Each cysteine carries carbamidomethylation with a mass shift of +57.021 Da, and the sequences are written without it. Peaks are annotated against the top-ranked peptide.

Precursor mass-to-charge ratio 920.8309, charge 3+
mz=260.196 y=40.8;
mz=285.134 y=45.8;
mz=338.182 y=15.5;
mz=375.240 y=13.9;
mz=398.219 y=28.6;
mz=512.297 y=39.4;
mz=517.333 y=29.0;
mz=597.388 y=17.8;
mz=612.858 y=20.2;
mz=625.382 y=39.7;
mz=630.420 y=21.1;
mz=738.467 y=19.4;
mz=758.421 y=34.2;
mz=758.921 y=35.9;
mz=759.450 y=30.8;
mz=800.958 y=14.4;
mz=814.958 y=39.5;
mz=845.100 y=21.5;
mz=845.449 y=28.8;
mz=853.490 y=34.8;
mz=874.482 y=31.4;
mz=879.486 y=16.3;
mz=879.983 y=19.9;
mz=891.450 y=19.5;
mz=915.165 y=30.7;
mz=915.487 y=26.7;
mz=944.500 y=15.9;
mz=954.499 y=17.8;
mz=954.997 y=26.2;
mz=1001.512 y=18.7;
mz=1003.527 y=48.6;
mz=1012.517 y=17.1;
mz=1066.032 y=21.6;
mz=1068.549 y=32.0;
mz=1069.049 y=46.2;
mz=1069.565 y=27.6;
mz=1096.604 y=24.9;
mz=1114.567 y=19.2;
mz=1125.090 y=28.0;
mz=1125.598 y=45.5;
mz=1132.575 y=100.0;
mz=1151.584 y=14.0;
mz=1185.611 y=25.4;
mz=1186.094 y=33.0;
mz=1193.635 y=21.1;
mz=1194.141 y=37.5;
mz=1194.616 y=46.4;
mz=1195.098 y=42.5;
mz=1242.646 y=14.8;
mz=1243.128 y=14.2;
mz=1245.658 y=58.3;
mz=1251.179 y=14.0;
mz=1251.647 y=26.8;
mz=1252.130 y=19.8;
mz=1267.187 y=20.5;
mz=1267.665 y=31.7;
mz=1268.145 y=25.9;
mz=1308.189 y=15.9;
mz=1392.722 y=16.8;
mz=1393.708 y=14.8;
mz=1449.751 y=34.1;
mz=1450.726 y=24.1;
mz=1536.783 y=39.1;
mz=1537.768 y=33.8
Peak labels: y2 +LK at 260.196; y5 +GSI at 517.333; y6 +L at 630.420; y7 +E at 759.450; y8 +D at 874.482; y9 +E at 1003.527; y10 +E at 1132.575; y11 +I at 1245.658; y12 +F at 1392.722; y13 +G at 1449.751; y14 +S at 1536.783; y17++ +KDK at 954.499; y19++ +LD at 1068.549; y20++ +I at 1125.090; y21++ +H at 1193.635; b3 +KVF at 375.240; b4 +H at 512.297; b5 +I at 625.382; b6 +L at 738.467; b7 +D at 853.490; b9 +KD at 1096.604; b10++ +K at 612.858; b13++ +SGF at 758.421; b14++ +I at 814.958; b15++ +E at 879.486; b17++ +ED at 1001.512; b18++ +E at 1066.032; b21++ +LGS at 1194.616; y10-H2O at 1114.567; y23-NH3++ at 1308.189; b21-H2O++ at 1185.611; b21-NH3++ at 1186.094; b22-NH3++ at 1242.646; a5 at 597.388; precursor-NH3+++ at 915.165; FH internal at 285.134; FHI internal at 398.219; b13++ isotope at 758.921; b15++ isotope at 879.983; y17++ isotope at 954.997; y19++ isotope at 1069.049; y20++ isotope at 1125.598; y21++ isotope at 1194.141
Sequences that fit:
1. KVFHILDKDKSGFIEEDELGSILK 0.99
PTMs: none; Theoretical neutral mass: 2759.4745 Da; Precursor mass error: -1.3 ppm; Cleavages seen: 18 of 23; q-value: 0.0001; Organism: Mus musculus; Precursor neutral mass: 2759.471 Da

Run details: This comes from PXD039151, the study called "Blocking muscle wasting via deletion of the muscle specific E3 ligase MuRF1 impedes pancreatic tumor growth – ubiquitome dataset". Source species: Mus musculus. The study asks whether the muscle-specific E3 ubiquitin ligase MuRF1 is required for muscle wasting caused by pancreatic cancer. Wild-type and MuRF1 knockout mice received orthotopic KPC pancreatic tumor cells or saline (sham), and tibialis anterior muscles were collected over tumor progression. This dataset covers the ubiquitinome, measured on pooled muscle samples per group. Digestion enzyme: trypsin. Which instrument and fragmentation? Orbitrap Fusion Lumos and HCD.